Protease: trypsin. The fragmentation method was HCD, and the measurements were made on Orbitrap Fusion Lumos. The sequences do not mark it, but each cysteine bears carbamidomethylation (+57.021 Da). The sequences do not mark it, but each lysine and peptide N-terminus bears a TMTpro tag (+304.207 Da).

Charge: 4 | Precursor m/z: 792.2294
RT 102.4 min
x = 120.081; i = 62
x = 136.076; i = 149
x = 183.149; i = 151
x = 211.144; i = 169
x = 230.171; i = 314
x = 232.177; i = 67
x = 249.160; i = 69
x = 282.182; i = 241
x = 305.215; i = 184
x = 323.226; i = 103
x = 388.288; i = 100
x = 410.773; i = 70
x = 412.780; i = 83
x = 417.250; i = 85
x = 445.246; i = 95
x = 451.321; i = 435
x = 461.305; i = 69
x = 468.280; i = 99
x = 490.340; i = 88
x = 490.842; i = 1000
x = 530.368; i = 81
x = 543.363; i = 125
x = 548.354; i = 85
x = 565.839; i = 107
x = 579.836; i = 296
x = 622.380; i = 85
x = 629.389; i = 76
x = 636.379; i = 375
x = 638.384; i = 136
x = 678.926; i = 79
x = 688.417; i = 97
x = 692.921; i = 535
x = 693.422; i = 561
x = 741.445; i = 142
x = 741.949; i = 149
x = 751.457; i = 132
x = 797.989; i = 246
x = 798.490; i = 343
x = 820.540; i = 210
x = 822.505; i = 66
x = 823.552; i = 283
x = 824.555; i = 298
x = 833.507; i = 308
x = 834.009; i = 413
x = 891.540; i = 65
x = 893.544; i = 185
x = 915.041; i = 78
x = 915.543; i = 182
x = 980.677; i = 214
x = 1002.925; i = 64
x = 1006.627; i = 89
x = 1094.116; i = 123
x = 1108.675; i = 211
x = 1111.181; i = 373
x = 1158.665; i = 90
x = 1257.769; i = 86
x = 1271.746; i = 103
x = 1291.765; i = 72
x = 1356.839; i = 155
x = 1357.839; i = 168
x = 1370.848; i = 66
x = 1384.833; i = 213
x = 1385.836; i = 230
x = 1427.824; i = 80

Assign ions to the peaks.
451.32 y1 +K, 980.68 y3 +PK, 490.84 y3²⁺, 548.35 y4²⁺ +D, 891.54 y10²⁺, 1158.67 b7, 579.84 b7²⁺, 1271.75 b8 +L, 636.38 b8²⁺, 1384.83 b9 +L, 692.92 b9²⁺, 741.45 b10²⁺ +P, 797.99 b11²⁺ +L, 833.51 b12²⁺ +A, 915.04 b13²⁺ +Y, 741.95 y7-H2O²⁺, 834.01 y9-H2O²⁺, 688.42 b3-NH3, 1356.84 a9, 183.15 PL-CO internal, 211.14 PL internal, 282.18 PLA internal, 445.25 PLAY internal, 136.08 immonium Y, 305.22 tag ion, 693.42 b9²⁺+i, 798.49 b11²⁺+i, 1357.84 a9+i, 1385.84 b9+i

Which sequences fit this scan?
MLRPLNELLPLAYIEDPKK
P(correct): 99%
Likely interfering peptide: YGLLAAILGDKTTK (3+), giving 638.38 b3, 822.51 b5, 893.54 b6, 1006.63 b7, 1257.77 y6, 1291.77 b10, 1370.85 y7